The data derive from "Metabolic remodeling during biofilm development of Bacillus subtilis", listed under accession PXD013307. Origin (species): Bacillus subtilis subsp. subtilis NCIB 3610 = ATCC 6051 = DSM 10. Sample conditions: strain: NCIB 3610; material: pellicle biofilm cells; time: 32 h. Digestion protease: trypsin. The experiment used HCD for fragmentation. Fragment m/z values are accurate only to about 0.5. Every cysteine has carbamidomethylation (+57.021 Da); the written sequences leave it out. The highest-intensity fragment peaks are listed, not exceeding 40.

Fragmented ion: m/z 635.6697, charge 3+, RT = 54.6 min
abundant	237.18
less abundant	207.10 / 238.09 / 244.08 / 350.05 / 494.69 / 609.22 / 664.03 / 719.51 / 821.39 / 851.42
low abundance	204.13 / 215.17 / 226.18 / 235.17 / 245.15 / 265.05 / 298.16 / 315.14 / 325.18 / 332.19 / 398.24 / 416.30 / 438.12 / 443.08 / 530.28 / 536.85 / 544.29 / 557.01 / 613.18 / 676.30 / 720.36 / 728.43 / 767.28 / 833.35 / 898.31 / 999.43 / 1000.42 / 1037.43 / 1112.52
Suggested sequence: TYWQTILDAHTAFLPK (confident, 99%)
Chemical formula: C91H133N21O24
Monoisotopic mass: 1903.9832 Da
Error: +2.1 ppm
Matched intensity: 41%
Bonds covered: 7 of 15
Protein: Plipastatin synthase subunit A (ppsA, P39845)
Residues: 2288-2303
Organism: Bacillus subtilis
Measured neutral mass: 1903.987 Da
Order not shown by the fragments: T1-Y2, W3-Q4, D8-H10, T11-L14, P15-K16
Peaks accounted for:
  237.18 a_2+
  244.08 y_2+
  664.03 y_12++
  821.39 y_14++
  265.05 b_2+
  226.18 y_2-H2O+ or b_3++
  443.08 y_8++ or y_12+++
  676.30 y_6+
  999.43 y_9+
  557.01 y_10++
  1112.52 y_10+
  613.18 y_11++